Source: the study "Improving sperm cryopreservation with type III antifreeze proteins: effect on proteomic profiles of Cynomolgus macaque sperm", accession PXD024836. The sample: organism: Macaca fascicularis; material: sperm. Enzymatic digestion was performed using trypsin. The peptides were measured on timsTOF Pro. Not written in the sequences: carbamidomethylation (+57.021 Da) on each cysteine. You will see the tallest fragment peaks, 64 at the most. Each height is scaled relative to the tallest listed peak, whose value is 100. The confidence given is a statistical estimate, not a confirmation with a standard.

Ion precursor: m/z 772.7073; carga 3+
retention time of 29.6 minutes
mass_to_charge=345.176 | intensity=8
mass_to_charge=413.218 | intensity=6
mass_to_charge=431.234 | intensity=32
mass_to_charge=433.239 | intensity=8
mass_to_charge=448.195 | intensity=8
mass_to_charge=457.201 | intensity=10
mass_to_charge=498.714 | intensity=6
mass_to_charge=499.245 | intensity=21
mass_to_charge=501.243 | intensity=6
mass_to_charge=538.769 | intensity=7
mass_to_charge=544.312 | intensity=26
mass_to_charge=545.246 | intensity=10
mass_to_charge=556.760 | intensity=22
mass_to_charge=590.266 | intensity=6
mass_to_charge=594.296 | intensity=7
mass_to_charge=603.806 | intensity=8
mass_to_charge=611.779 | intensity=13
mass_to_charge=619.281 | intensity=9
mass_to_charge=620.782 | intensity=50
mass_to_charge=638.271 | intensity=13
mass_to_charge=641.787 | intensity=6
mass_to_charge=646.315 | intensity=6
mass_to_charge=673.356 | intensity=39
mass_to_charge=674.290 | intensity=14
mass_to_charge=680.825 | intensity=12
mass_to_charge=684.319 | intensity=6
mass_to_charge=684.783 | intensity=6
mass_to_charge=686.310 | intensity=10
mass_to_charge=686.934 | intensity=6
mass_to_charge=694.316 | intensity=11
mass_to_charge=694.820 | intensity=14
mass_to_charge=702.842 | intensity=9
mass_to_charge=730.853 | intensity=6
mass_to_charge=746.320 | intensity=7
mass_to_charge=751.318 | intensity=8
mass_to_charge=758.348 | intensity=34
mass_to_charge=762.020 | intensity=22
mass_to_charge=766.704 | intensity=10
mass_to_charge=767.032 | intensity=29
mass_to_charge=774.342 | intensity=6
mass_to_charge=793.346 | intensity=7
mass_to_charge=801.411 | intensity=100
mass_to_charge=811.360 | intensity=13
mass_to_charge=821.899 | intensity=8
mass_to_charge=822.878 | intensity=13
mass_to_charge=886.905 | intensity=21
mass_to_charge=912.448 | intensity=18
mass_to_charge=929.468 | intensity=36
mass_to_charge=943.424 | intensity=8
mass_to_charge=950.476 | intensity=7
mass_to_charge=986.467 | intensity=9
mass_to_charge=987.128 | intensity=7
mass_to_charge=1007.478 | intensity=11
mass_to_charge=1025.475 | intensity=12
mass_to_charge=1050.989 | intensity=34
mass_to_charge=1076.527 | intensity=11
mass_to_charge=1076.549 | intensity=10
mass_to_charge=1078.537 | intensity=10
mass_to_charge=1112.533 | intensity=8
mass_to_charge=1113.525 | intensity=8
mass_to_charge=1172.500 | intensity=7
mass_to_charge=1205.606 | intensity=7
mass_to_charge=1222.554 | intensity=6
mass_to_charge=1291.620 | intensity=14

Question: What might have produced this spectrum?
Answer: SKEEAEHTISQFQQEIQQR (secure, 99%)

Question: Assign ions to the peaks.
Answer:
  801.411 y6
  620.782 b11^2+
  673.356 y5
  929.468 y7
  1050.989 y17^2+
  758.348 b13^2+
  431.234 y3
  767.032 prec-NH3^3+
  544.312 y4
  556.760 b10^2+
  886.905 b15^2+
  499.245 QQEI internal
  912.448 y7-NH3
  1291.620 y10
  694.820 b12^2+ iso1
  674.290 b6
  611.779 b11-H2O^2+
  811.360 b7
  1025.475 b9
  694.316 b12^2+
  1007.478 b17^2+
  545.246 b5
  766.704 prec-H2O^3+
  1076.549 y8
  986.467 y16^2+
  345.176 b3
  448.195 b8-NH3^2+
  943.424 b16^2+
  821.899 y13^2+
  538.769 y8^2+
  793.346 b7-H2O
  594.296 y9-NH3^2+
  413.218 y3-H2O
  1222.554 b11-H2O
  646.315 y10^2+